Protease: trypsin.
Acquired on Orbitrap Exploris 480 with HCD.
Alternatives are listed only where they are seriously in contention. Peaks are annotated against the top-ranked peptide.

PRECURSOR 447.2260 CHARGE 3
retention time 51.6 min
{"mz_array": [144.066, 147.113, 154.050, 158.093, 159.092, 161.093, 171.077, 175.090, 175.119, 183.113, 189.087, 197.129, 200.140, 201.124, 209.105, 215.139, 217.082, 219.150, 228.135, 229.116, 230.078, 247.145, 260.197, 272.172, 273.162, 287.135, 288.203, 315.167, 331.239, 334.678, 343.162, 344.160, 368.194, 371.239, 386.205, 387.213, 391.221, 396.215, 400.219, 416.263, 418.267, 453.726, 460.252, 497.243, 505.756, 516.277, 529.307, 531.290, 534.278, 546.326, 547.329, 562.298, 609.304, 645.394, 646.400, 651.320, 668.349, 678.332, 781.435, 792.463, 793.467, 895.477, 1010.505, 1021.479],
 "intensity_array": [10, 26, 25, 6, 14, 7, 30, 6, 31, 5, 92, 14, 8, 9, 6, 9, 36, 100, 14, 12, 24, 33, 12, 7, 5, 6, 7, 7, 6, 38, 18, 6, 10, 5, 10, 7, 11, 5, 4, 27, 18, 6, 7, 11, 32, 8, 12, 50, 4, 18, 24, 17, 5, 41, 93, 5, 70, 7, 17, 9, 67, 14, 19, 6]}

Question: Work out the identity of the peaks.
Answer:
y(1)-NH3: 158.093
y(1): 175.119
a(2): 189.087
b(2): 217.082
y(2): 288.203
y(5)++: 334.678
internal IDN: 343.162
y(6)++: 391.221
y(3): 416.263
y(8)-NH3++: 497.243
y(8)++: 505.756
y(4): 531.290
y(9)++: 562.298
y(5)-NH3: 651.320
y(5): 668.349
y(6): 781.435
y(7): 895.477
y(8): 1010.505

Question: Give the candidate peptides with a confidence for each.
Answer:
1. SEIDNLHDQLR, probability 99%

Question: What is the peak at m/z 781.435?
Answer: The ion at m/z 781.435 is y(6), corresponding to the last 6 residues (LHDQLR), charge 1+.

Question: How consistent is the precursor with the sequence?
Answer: That is an error of +2.5 ppm, since the calculated m/z is 447.2249.

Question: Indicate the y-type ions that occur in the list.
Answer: y1, y2, y3, y4, y5, y6, y7, y8 and y9.

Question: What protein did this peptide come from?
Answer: Nesprin-1 (A0A8R2LZE5), residues 3477 to 3487 (other genes whose proteins hold it: 8).